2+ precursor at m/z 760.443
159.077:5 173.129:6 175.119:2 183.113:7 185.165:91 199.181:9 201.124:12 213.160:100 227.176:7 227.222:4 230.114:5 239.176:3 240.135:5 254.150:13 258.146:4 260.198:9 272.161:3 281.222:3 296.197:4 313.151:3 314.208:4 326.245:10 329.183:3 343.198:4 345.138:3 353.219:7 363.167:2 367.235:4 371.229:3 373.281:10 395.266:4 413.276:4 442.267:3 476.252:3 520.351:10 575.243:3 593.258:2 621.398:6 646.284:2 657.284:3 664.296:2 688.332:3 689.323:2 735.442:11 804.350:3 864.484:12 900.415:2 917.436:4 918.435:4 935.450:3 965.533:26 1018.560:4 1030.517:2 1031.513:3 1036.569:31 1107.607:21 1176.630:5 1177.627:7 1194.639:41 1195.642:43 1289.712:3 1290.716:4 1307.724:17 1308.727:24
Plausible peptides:
  VLLSAATENTFLLK (confident)
Explained intensity: 87%; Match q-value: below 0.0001; Stretches of unproven order: V1-L2, L13-K14
Peak labels:
159.077 5 internal SA
173.129 6 internal LS-28
175.119 2 n/a
183.113 7 internal LS-18
185.165 91 a2
199.181 9 internal LL-28
201.124 12 internal LS
213.160 100 b2
227.176 7 internal LL
227.222 4 n/a
230.114 5 internal SAA
239.176 3 n/a
240.135 5 n/a
254.150 13 internal LSA-18
258.146 4 n/a
260.198 9 y2
272.161 3 internal LSA
281.222 3 n/a
296.197 4 internal LLS-18
313.151 3 n/a
314.208 4 internal LLS
326.245 10 b3
329.183 3 n/a
343.198 4 internal LSAA
345.138 3 n/a
353.219 7 n/a
363.167 2 internal NTF
367.235 4 n/a
371.229 3 n/a
373.281 10 y3
395.266 4 b4-18
413.276 4 b4
442.267 3 n/a
476.252 3 internal NTFL
520.351 10 y4
575.243 3 n/a
593.258 2 n/a
621.398 6 y5
646.284 2 n/a
657.284 3 n/a
664.296 2 n/a
688.332 3 n/a
689.323 2 n/a
735.442 11 y6
804.350 3 n/a
864.484 12 y7
900.415 2 n/a
917.436 4 n/a
918.435 4 n/a
935.450 3 n/a
965.533 26 y8
1018.560 4 y9-18
1030.517 2 n/a
1031.513 3 n/a
1036.569 31 y9
1107.607 21 y10
1176.630 5 y11-18
1177.627 7 y11-18 13C
1194.639 41 y11
1195.642 43 y11 13C
1289.712 3 y12-18
1290.716 4 y12-18 13C
1307.724 17 y12
1308.727 24 y12 13C

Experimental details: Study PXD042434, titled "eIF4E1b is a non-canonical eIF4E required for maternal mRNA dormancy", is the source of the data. This one is from Danio rerio. Digestion was done with trypsin. Peptides were fragmented with HCD.